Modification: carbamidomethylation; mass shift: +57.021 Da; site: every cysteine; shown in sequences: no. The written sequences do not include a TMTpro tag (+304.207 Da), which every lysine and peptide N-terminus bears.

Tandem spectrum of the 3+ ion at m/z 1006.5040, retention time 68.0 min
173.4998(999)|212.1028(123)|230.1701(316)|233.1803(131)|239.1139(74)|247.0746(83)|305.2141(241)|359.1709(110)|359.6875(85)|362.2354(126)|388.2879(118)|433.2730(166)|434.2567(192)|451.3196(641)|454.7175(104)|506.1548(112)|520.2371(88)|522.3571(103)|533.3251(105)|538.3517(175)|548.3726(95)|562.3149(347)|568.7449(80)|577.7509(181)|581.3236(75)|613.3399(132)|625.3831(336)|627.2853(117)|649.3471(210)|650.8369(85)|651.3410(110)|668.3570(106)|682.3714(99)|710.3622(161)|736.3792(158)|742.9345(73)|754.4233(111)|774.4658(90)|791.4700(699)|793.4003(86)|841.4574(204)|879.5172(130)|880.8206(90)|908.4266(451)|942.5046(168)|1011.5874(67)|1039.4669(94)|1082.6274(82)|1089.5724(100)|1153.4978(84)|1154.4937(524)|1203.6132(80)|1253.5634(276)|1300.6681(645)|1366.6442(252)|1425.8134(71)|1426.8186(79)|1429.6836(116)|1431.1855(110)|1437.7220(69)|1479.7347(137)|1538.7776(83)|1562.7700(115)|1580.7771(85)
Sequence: GAESSGDMDVLLTHPNFTSESSK 0.99
Theoretical neutral mass: 3016.4945 Da; Share of listed intensity explained: 57%; Bonds covered: 22 of 22; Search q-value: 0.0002; Organism: Rattus norvegicus; Precursor neutral mass: 3016.490 Da; Order not fixed by the main ion series: none
Assignments:
ion	m/z
internal PN	212.1028
internal TH	239.1139
internal DM	247.0746
tag ion	305.2141
internal PNF	359.1709
b1	362.2354
b2	433.2730
y1	451.3196
y2	538.3517
b3	562.3149
y3	625.3831
b4	649.3471
y9(2+)	650.8369
y9(2+)+i	651.3410
y10-H2O(2+)	710.3622
b5	736.3792
y4	754.4233
b6	793.4003
y5	841.4574
b7	908.4266
y6	942.5046
b8	1039.4669
y7	1089.5724
b9	1154.4937
y8	1203.6132
b10	1253.5634
y9	1300.6681
b11	1366.6442
y10	1437.7220
b12	1479.7347
y11	1538.7776
b13-H2O	1562.7700
b13	1580.7771

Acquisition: The sample is from Rattus norvegicus. The sample: material: whole brain. Enzyme: trypsin. How were the spectra acquired? On Orbitrap Fusion, using HCD.